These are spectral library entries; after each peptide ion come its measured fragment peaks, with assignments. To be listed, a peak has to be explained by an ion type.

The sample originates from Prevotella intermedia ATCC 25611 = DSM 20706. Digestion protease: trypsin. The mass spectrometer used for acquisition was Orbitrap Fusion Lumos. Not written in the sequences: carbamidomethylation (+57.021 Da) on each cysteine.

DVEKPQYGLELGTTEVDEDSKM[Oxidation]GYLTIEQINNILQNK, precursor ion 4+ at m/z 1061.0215
	129.10 / 100 = y1-H2O+
	147.11 / 25 = y1+
	187.11 / 45 = a2+
	187.14 / 16 = int(LT-CO)
	215.10 / 19 = b2+
	215.14 / 35 = int(LT)
	226.12 / 42 = int(PQ)
	228.13 / 32 = int(IN)
	240.13 / 40 = int(EK-H2O)
	243.13 / 16 = int(LE)
	244.13 / 24 = y2-NH3+
	258.14 / 29 = int(EK)
	261.16 / 63 = y2+
	342.18 / 35 = int(INN)
	368.13 / 18 = int(M[Oxidation]GY)
	371.20 / 28 = y3-H2O+
	372.19 / 48 = y3-NH3+
	389.21 / 41 = y3+
	472.24 / 17 = b4+
	502.30 / 78 = y4+
	615.38 / 30 = y5+
	688.33 / 20 = int(PQYGLE)
	697.36 / 21 = b6+
	729.43 / 25 = y6+
	822.40 / 16 = b15-NH3++
	843.47 / 85 = y7+
	860.41 / 38 = b7+
	917.43 / 24 = b8+
	956.55 / 32 = y8+
	1030.53 / 37 = b9+
	1067.59 / 18 = y9-NH3+
	1084.61 / 51 = y9+
	1159.56 / 60 = b10+
	1213.66 / 82 = y10+
	1272.65 / 39 = b11+
	1427.79 / 19 = y12+
Estimated probability: 99%